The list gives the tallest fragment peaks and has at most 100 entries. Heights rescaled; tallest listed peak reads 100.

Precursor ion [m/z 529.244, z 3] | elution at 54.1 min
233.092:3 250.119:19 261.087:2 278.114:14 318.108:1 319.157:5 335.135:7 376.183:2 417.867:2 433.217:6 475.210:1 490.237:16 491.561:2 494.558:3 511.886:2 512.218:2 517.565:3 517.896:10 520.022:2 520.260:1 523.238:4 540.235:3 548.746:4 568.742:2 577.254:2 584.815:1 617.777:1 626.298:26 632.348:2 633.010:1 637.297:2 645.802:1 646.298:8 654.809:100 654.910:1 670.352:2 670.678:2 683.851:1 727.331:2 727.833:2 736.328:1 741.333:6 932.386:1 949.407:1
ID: NYGPMKSGNFGGSRN, 99%
Chemical formula: C66H100N22O22S
Matched intensity: 84%
Bonds covered: 8 of 14
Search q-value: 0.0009
Species: Homo sapiens
Precursor neutral mass: 1584.710 Da
Stretches of unproven order: P4-G8, G12-R14
Interpreted peaks: 250.119 a2 | 261.087 b2-NH3 | 278.114 b2 | 318.108 b3-NH3 | 319.157 y6++ | 335.135 b3 | 376.183 y7++ | 417.867 y12+++ | 433.217 y4 | 475.210 b9++ | 490.237 y5 | 523.238 prec-H2O+++ | 540.235 b10-NH3++ | 548.746 b10++ | 568.742 b11-NH3++ | 577.254 b11++ | 617.777 y12-NH3++ | 626.298 y12++ | 637.297 y6 | 645.802 y13-H2O++ | 646.298 y13-NH3++ | 654.809 y13++ | 727.331 b14++ | 727.833 y14-NH3++ | 736.328 y14++ | 932.386 b9-NH3 | 949.407 b9

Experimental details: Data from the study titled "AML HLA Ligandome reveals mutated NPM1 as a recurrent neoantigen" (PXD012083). Organism of origin: Homo sapiens. The sample: material: peripheral blood mononuclear cells; clinical group: acute myeloid leukemia; extract: HLA-bound peptides (immunoprecipitation). Prep note: protease digestion skipped. Fragmentation was done with CID.